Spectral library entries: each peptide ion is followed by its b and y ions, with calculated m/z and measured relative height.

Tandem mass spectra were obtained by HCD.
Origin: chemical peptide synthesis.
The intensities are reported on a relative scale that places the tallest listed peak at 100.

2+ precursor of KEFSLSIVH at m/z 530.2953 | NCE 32
931.488:19 (y_8)
904.514:13 (b_8)
805.445:13 (b_7)
802.446:29 (y_7)
692.361:7 (b_6)
655.377:13 (y_6)
605.329:5 (b_5)
568.345:5 (y_5)
492.245:1 (b_4)
455.261:9 (y_4)
405.213:5 (b_3)
368.229:5 (y_3)
258.145:6 (b_2)
255.145:32 (y_2)
156.077:100 (y_1)

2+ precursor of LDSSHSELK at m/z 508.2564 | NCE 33
902.421:36 (y_8)
869.400:2 (b_8)
787.394:36 (y_7)
756.316:19 (b_7)
700.362:14 (y_6)
613.330:19 (y_5)
540.241:5 (b_5)
476.271:26 (y_4)
451.714:22 (y_8++)
394.201:22 (y_7++)
389.239:4 (y_3)
378.662:1 (b_7++)
350.685:7 (y_6++)
316.150:4 (b_3)
307.169:10 (y_5++)
260.197:74 (y_2)
229.118:29 (b_2)
147.113:100 (y_1)

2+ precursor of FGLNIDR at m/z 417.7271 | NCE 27
687.378:100 (y_6)
630.357:42 (y_5)
517.273:72 (y_4)
432.224:2 (b_4)
403.230:22 (y_3)
318.181:4 (b_3)
315.682:4 (y_5++)
290.146:13 (y_2)
205.097:30 (b_2)
175.119:16 (y_1)

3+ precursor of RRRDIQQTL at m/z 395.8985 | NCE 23
602.351:4 (y_5)
584.338:4 (b_4)
527.797:24 (b_8++)
489.267:4 (y_4)
477.273:100 (b_7++)
413.244:33 (b_6++)
361.208:4 (y_3)
349.214:8 (b_5++)
313.210:4 (b_2)
292.672:24 (b_4++)
235.159:4 (b_3++)
233.150:27 (y_2)
132.102:37 (y_1)

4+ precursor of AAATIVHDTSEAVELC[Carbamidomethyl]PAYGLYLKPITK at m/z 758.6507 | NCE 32
1523.829:3 (y_13)
1508.759:2 (b_15)
1395.675:6 (b_14)
1363.798:30 (y_12)
1266.632:9 (b_13)
1195.708:13 (y_10)
1167.564:46 (b_12)
1096.527:23 (b_11)
1033.056:2 (y_18++)
1032.645:27 (y_9)
975.624:4 (y_8)
967.484:8 (b_10)
940.161:1 (y_25+++)
933.016:7 (y_16++)
883.482:20 (y_15++)
880.452:11 (b_9)
862.540:18 (y_7)
818.960:16 (y_14++)
779.405:8 (b_8)
762.418:57 (y_13++)
699.476:11 (y_6)
698.341:4 (b_14++)
682.403:100 (y_12++)
664.378:6 (b_7)
633.876:4 (y_11++)
633.820:4 (b_13++)
598.358:9 (y_10++)
586.392:19 (y_5)
584.286:25 (b_12++)
548.767:26 (b_11++)
516.826:3 (y_9++)
508.615:4 (y_13+++)
488.315:2 (y_8++)
458.297:47 (y_4)
455.271:5 (y_12+++)
440.730:2 (b_9++)
428.250:4 (b_5)
361.245:2 (y_3)
315.166:6 (b_4)
248.160:14 (y_2)
214.119:8 (b_3)
147.113:10 (y_1)
143.081:24 (b_2)

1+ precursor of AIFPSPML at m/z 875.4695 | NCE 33
744.375:3 (b_7)
691.348:17 (y_6)
544.280:38 (y_5)
447.227:16 (y_4)
360.195:100 (y_3)
332.197:7 (b_3)
263.142:9 (y_2)
185.128:14 (b_2)

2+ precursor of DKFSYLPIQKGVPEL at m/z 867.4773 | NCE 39
1277.689:3 (b_11)
1092.572:2 (b_9)
980.578:6 (y_9)
964.514:4 (b_8)
851.430:3 (b_7)
754.377:15 (b_6)
642.382:14 (y_6)
641.293:11 (b_5)
639.348:5 (b_11++)
478.230:13 (b_4)
457.266:4 (y_4)
391.198:45 (b_3)
358.197:100 (y_3)
261.145:14 (y_2)
244.129:51 (b_2)
132.102:6 (y_1)

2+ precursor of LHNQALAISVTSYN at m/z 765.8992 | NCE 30
1235.674:16 (b_12)
1148.642:13 (b_11)
1047.595:30 (b_10)
948.526:56 (b_9)
861.494:86 (b_8)
677.373:43 (b_6)
574.825:19 (b_11++)
493.252:12 (b_4)
484.204:30 (y_4)
474.767:34 (b_9++)
431.251:16 (b_8++)
383.156:25 (y_3)
296.124:100 (y_2)
133.061:80 (y_1)

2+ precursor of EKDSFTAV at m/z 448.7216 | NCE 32
779.357:7 (b_7)
708.320:8 (b_6)
607.272:6 (b_5)
460.204:4 (b_4)
373.172:6 (b_3)
258.145:8 (b_2)
189.123:57 (y_2)
118.086:100 (y_1)

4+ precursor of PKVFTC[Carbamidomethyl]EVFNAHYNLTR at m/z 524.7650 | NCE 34
1135.564:8 (y_9)
988.496:17 (y_8)
961.481:4 (b_8)
886.415:1 (y_14++)
874.453:21 (y_7)
862.413:17 (b_7)
812.880:1 (y_13++)
803.416:39 (y_6)
762.357:6 (y_12++)
733.370:7 (b_6)
682.341:18 (y_11++)
667.000:3 (y_16+++)
666.357:70 (y_5)
617.820:40 (y_10++)
573.340:5 (b_5)
568.286:100 (y_9++)
503.294:30 (y_4)
494.752:37 (y_8++)
481.244:2 (b_8++)
472.292:5 (b_4)
437.730:19 (y_7++)
431.710:8 (b_7++)
402.212:39 (y_6++)
389.251:6 (y_3)
379.193:2 (y_9+++)
367.189:6 (b_6++)
325.223:10 (b_3)
287.173:4 (b_5++)
276.167:7 (y_2)
226.155:16 (b_2)
175.119:14 (y_1)

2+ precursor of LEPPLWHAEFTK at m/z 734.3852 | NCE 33
1225.636:12 (y_10)
1128.584:15 (y_9)
1031.531:6 (y_8)
918.447:11 (y_7)
732.367:12 (y_6)
613.322:100 (y_10++)
595.309:6 (y_5)
564.795:27 (y_9++)
524.271:2 (y_4)
516.269:2 (y_8++)
459.727:3 (y_7++)
395.229:6 (y_3)
248.160:7 (y_2)
243.134:10 (b_2)
147.113:8 (y_1)

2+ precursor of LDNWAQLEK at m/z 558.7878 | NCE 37
1003.484:38 (y_8)
888.457:32 (y_7)
774.414:30 (y_6)
728.336:4 (b_6)
600.278:3 (b_5)
588.335:100 (y_5)
529.241:2 (b_4)
517.298:39 (y_4)
389.239:60 (y_3)
343.161:25 (b_3)
276.155:31 (y_2)
229.118:55 (b_2)
147.113:47 (y_1)

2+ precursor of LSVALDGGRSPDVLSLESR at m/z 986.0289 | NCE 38
1709.907:3 (b_17)
1467.780:2 (b_15)
1380.748:3 (b_14)
1267.664:5 (b_13)
1168.596:28 (b_12)
1102.574:15 (y_10)
1015.542:19 (y_9)
956.516:4 (b_10)
929.487:2 (y_18++)
918.489:3 (y_8)
885.971:2 (y_17++)
869.484:8 (b_9)
836.437:1 (y_16++)
803.462:38 (y_7)
744.376:4 (y_14++)
704.394:7 (y_6)
686.863:100 (y_13++)
658.352:2 (y_12++)
634.336:2 (b_13++)
591.310:8 (y_5)
584.801:2 (b_12++)
504.278:4 (y_4)
391.194:4 (y_3)
371.229:10 (b_4)
300.192:8 (b_3)
262.151:43 (y_2)
201.123:11 (b_2)
175.119:15 (y_1)